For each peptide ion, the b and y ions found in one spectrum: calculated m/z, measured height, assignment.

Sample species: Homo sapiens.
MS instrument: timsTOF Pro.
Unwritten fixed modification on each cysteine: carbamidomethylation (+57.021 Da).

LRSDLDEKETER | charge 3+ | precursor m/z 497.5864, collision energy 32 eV
405.209/51.3 (y3)
472.251/100.0 (b4)
534.252/79.2 (y4)
543.775/54.8 (b9²⁺)
585.336/31.0 (b5)
662.347/51.3 (y5)
700.362/12.2 (b6)
791.389/4.6 (y6)
829.405/16.2 (b7)

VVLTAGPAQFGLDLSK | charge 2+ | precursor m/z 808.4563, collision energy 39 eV
462.256/100.0 (y4)
484.313/24.5 (b5)
541.334/91.8 (b6)
632.361/9.1 (y6)
709.424/43.6 (b8)
779.430/83.6 (y7)
978.525/8.2 (y9)
1075.578/74.6 (y10)
1132.600/41.8 (y11)
1203.637/41.8 (y12)
1304.684/18.2 (y13)
1417.769/17.3 (y14)

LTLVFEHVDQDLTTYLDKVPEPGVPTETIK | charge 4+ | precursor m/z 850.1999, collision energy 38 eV
328.223/73.3 (b3)
471.269/97.7 (y9²⁺)
584.316/77.9 (y11²⁺)
649.325/22.9 (b11²⁺)
688.388/100.0 (y6)
697.898/49.6 (y13²⁺)
755.412/84.7 (y14²⁺)
811.954/90.1 (y15²⁺)
844.477/48.1 (y8)
939.530/41.2 (b8)
941.530/61.1 (y9)
944.009/59.5 (y17²⁺)
944.988/74.8 (b16²⁺)
994.533/35.1 (y18²⁺)
1054.557/7.6 (b9)
1108.589/45.8 (y20²⁺)
1116.083/69.5 (b19²⁺)
1167.626/9.9 (y11)
1172.618/60.3 (y21²⁺)
1229.131/47.3 (b21²⁺)
1230.131/82.4 (y22²⁺)
1266.694/66.4 (y12)

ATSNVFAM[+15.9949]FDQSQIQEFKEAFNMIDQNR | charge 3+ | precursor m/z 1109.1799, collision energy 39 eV
473.235/44.8 (b5)
620.304/68.4 (b6)
885.417/13.2 (y14²⁺)
1108.520/7.4 (y9)
1109.510/23.5 (b19²⁺)
1145.028/100.0 (b20²⁺)
1353.618/48.5 (y22²⁺)
1427.152/62.5 (y23²⁺)

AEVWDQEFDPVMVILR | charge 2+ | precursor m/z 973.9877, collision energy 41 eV
300.155/68.0 (b3)
401.287/70.0 (y3)
500.355/67.0 (y4)
601.262/100.0 (b5)
631.396/63.0 (y5)
729.320/65.0 (b6)
827.517/69.0 (y7)
858.363/20.0 (b7)
942.544/33.0 (y8)
1089.613/48.0 (y9)
1218.655/45.0 (y10)
1461.741/39.0 (y12)
1546.688/35.0 (b13)